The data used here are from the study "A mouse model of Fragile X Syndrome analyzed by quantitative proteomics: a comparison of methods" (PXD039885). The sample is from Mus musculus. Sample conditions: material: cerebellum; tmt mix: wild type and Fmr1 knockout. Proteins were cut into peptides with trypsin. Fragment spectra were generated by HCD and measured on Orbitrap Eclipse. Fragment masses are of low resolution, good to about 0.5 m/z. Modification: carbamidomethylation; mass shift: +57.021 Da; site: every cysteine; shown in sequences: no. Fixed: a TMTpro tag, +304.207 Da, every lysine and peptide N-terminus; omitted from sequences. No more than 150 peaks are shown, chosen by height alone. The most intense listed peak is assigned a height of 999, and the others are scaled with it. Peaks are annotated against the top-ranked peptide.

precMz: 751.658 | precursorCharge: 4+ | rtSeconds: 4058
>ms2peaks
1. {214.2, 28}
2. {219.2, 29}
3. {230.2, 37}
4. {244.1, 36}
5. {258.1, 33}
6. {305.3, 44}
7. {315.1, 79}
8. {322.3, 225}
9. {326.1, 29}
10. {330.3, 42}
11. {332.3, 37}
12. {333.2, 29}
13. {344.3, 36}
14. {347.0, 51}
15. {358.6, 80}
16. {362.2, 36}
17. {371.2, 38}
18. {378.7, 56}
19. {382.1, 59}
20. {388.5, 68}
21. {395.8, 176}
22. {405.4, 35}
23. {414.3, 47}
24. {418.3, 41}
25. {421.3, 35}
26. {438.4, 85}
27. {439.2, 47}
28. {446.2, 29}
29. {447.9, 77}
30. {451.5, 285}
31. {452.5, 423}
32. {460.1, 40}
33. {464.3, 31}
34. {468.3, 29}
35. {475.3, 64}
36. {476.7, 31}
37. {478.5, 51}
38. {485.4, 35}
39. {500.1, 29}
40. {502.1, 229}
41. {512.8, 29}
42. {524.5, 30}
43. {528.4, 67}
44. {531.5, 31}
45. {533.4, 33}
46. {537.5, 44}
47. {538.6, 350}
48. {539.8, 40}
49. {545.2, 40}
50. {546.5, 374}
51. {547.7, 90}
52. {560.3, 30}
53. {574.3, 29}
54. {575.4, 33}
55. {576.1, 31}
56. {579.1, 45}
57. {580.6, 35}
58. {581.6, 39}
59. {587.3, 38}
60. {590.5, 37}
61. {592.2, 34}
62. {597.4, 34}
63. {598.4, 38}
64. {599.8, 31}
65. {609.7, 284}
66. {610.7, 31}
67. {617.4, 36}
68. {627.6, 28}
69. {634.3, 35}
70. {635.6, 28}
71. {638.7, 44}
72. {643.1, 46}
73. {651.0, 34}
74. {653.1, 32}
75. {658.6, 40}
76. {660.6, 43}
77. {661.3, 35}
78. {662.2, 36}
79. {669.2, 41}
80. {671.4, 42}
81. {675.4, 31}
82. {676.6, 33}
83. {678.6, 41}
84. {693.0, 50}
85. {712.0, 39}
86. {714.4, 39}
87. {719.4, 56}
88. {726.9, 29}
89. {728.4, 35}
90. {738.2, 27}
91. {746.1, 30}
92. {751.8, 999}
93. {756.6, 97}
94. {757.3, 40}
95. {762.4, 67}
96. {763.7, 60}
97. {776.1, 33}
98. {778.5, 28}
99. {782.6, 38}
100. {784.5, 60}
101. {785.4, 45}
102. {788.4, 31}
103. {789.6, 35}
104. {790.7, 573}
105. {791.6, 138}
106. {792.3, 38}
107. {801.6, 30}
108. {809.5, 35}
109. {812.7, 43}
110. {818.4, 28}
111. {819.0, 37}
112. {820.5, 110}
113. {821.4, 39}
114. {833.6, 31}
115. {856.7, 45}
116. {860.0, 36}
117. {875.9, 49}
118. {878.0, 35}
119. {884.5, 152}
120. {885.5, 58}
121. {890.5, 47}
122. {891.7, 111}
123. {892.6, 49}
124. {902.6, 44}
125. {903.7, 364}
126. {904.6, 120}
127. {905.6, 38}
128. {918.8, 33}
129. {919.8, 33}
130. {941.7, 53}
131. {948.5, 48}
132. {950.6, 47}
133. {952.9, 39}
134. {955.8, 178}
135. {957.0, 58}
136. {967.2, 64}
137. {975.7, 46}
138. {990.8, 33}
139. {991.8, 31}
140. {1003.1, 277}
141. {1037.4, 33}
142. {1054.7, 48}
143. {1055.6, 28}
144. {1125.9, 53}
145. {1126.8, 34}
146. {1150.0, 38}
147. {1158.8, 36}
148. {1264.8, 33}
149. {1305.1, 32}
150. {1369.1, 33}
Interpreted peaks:
451.5 y(1)
538.6 y(2)
609.7 y(3)
756.6 y(4)
414.3 y(5)++
884.5 y(6)
955.8 y(7)
478.5 y(7)++
1054.7 y(8)
1125.9 y(9)
546.5 b(3)
790.7 b(5)
903.7 b(6)
452.5 b(6)++
502.1 b(7)++
1150.0 b(8)
1264.8 b(9)
539.8 y(2) iso1
610.7 y(3) iso1
885.5 y(6) iso1
904.6 b(6) iso1
1055.6 y(8) iso1
1126.8 y(9) iso1
ID: GLAPFIVFDSANVDQAVAGAM[Oxidation]ASK
ID confidence: very strong
Alternatives: none found
Modifications: oxidation on M21 | Chemical formula: C122[13C]14H217N29[15N]4O40S | Calculated monoisotopic mass: 3002.6032 Da | Bond coverage: 15 of 23 | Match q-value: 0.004 | Taxon: Mus musculus | Order taken from the database: G1-A3, P4-F5, S10-Q15